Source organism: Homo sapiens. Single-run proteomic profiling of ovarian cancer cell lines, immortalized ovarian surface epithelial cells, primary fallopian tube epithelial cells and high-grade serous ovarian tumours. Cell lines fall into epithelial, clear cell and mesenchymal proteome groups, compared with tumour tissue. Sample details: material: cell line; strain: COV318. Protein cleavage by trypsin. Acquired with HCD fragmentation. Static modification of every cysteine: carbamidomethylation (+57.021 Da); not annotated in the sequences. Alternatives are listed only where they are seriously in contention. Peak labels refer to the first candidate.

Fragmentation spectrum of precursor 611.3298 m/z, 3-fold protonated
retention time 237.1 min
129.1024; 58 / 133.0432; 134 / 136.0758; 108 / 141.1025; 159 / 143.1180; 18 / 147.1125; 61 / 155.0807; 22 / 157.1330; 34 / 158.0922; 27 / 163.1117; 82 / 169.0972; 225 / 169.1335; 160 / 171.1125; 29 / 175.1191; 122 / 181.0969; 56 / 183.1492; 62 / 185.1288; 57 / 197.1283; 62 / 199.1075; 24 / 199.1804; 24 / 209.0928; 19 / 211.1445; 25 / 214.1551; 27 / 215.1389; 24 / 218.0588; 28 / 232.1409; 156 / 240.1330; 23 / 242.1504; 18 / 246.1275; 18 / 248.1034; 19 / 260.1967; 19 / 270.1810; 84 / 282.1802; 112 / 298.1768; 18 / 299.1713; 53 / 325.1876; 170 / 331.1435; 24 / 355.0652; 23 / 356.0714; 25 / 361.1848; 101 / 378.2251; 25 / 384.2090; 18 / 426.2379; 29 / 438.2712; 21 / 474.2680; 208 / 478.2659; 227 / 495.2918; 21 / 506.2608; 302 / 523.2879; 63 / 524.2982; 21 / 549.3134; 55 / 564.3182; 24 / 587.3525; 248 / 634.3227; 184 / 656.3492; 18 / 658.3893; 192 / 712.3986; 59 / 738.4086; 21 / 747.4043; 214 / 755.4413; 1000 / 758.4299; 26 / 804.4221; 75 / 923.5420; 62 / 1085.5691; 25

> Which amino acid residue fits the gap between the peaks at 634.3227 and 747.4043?
For a gap of 113.0816, the match is leucine or isoleucine (L/I), with residue mass 113.0841.

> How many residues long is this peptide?
It has 17 residues.

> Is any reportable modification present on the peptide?
Reportable modification: yes; cyclisation to pyroglutamate on the N-terminus.

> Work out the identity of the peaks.
175.1191 is y1+, 232.1409 is y2+, 361.1848 is y3+, 181.0969 is y3++, 474.2680 is y4+, 587.3525 is y5+, 658.3893 is y6+, 755.4413 is y7+, 378.2251 is y7++, 1085.5691 is y10+, 209.0928 is b2+, 506.2608 is b5+, 634.3227 is b6+, 747.4043 is b7+, 804.4221 is b8+, 158.0922 is y1-NH3+, 738.4086 is y7-NH3+, 478.2659 is a5+, 141.1025 is PA-CO internal, 143.1180 is LG-CO internal, 157.1330 is AI-CO internal, 169.0972 is PA internal, 169.1335 is PV-CO internal, 171.1125 is LG internal, 183.1492 is IP-CO internal, 185.1288 is AI internal, 197.1283 is PV internal, 199.1075 is PT internal, 211.1445 is IP internal, 214.1551 is QL-CO internal, 218.0588 is GC internal, 242.1504 is QL internal, 282.1802 is IPA internal, 298.1768 is TPV internal, 299.1713 is QLG internal, 325.1876 is PVQ internal, 331.1435 is LGC internal, 426.2379 is TPVQ internal, 438.2712 is PVQL internal, 495.2918 is PVQLG internal, 523.2879 is PTPVQ internal, 133.0432 is C(cam) immonium

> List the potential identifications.
(pyro)-QPTPVQLGCIPAILEGR (0.99)

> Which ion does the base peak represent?
The peak at m/z 755.4413 belongs to y7+, i.e. the last 7 residues (PAILEGR), charge 1+.

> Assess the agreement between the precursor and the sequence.
Calculated m/z: 611.3293; error: +0.7 ppm.

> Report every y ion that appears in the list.
y1, y2, y3, y4, y5, y6, y7 and y10.

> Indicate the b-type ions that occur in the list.
b2, b5, b6, b7 and b8.